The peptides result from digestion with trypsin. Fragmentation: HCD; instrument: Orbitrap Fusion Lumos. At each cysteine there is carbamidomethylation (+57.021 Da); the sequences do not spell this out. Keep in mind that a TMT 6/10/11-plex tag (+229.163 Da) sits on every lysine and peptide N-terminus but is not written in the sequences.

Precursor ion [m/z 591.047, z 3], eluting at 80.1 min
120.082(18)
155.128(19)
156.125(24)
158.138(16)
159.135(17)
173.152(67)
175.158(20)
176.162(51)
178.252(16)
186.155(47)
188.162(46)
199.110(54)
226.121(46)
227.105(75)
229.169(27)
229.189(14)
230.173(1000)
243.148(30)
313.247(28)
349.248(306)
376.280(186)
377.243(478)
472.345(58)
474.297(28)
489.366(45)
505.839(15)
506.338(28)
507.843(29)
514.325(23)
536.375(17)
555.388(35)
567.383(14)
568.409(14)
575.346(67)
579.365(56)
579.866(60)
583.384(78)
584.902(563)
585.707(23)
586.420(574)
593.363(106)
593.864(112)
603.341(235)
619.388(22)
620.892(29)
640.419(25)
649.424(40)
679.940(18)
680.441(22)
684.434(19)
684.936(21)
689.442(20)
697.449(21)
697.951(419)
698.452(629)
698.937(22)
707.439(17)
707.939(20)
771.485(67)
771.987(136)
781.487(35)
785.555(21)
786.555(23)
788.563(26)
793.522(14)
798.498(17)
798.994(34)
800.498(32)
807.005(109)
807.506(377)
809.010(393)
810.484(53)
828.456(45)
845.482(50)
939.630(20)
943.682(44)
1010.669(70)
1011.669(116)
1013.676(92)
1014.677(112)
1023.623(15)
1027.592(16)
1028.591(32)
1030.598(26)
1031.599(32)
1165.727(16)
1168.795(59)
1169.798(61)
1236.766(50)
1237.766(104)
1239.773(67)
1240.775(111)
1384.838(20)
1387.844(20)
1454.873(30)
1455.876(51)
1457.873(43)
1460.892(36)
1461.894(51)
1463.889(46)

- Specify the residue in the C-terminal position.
  K (lysine).

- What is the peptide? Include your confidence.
  FPEPQKPLK
Conf.: confident

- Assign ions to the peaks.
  {"376.280": "y1+", "489.366": "y2+", "586.420": "y3+", "943.682": "y4+", "472.345": "y4++", "536.375": "y5++", "1168.795": "y6+", "584.902": "y6++", "649.424": "y7++", "697.951": "y8++", "377.243": "b1+", "474.297": "b2+", "603.341": "b3+", "828.456": "b5+", "593.363": "b6++", "568.409": "y3-H2O+", "640.419": "y7-H2O++", "689.442": "y8-NH3++", "349.248": "a1+", "575.346": "a3+", "583.384": "internal PQK", "680.441": "internal PQKP", "793.522": "internal PQKPL", "120.082": "immonium F", "230.173": "cleaved tag", "593.864": "b6++ M+1", "698.452": "y8++ M+1", "1169.798": "y6+ M+1"}

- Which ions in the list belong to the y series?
  y1, y2, y3, y4, y5, y6, y7 and y8.

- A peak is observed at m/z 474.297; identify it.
  Ion b2+ is the peak at m/z 474.297: the first 2 residues (FP), charge 1+.

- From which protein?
  4Fe-4S ferredoxin iron-sulfur binding domain-containing protein (Dhaf_4394, B8FVJ7), residues 74 to 82.

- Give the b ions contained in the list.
  b1, b2, b3, b5 and b6.